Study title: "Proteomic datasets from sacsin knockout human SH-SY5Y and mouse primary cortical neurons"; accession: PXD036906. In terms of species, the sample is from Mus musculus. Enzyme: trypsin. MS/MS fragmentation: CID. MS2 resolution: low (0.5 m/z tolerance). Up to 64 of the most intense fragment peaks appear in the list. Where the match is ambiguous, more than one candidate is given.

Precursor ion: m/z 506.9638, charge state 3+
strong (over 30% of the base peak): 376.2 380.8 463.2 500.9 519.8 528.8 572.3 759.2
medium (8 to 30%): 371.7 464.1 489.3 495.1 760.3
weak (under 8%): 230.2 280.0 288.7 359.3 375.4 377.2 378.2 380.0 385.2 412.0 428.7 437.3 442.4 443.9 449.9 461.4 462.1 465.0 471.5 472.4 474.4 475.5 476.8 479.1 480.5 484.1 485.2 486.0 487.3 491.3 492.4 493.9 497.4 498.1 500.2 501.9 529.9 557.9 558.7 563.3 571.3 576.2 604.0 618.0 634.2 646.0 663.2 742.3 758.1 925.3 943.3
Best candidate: [TMT6plex]-EDATLPSLSK[TMT6plex]
Assignment confidence: 0.99
Alternative assignments: nothing close
Molecular formula: C61[13C]8H117N13[15N]2O22
Error: -0.7 ppm
Share of listed intensity explained: 74%
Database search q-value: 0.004
Protein's organism: Mus musculus
Neutral mass: 1517.870 Da
Stretches of unproven order: E1-T4
Annotation:
* 500.9 = parent-H2O 3+
* 380.8 = y5 2+
* 519.8 = b8-H2O 2+
* 572.3 = b9 2+
* 463.2 = y2
* 759.2 = b5
* 528.8 = b8 2+
* 376.2 = y1
* 464.1 = y2 iso1
* 377.2 = y1 iso1
* 925.3 = b7-H2O
* 646.0 = b4
* 663.2 = y4
* 576.2 = y3